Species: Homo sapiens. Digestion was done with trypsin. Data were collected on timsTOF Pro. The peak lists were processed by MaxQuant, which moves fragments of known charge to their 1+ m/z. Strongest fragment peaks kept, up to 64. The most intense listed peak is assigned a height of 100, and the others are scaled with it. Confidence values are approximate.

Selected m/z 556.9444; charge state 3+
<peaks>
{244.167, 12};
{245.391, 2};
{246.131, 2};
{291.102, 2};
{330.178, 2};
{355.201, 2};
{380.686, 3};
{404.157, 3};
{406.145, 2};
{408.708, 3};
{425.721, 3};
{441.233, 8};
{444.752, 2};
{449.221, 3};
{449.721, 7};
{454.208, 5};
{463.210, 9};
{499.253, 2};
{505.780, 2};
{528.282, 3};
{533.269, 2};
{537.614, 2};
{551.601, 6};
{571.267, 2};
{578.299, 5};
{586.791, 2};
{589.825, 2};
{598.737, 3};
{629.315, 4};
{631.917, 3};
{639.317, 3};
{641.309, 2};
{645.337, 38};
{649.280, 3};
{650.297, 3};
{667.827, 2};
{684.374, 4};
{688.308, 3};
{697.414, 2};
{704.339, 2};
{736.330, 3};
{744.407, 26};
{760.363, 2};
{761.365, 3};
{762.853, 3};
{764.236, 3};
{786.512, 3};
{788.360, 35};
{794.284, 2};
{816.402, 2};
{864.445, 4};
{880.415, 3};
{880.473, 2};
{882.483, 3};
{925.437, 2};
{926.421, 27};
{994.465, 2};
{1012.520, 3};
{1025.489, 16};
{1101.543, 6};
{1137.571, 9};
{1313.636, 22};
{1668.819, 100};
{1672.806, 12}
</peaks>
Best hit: ERLEEMHVLC(+57.02)QPK
How sure: 99%
Runners-up: nothing close
Mods: carbamidomethylation on C10
Molecular formula: C70H117N21O22S2
Theoretical neutral mass: 1667.8123 Da
Backbone bonds with an ion: 7 of 12
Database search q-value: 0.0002
Protein match: EGF domain-specific O-linked N-acetylglucosamine transferase (EOGT, Q5NDL2)
Location: 126-138
Order not shown by the fragments: E1-E4, C10-Q11, P12-K13
Fragment ions:
y2 244.17
y3-NH3 355.20
y7++ 441.23
b7-H2O++ 454.21
b7++ 463.21
b4 528.28
b5-H2O 639.32
y5 645.34
b11-H2O++ 704.34
y6 744.41
a6 760.36
b6 788.36
y7-NH3 864.45
b7 925.44
y8 1012.52
b9 1137.57
parent 1668.82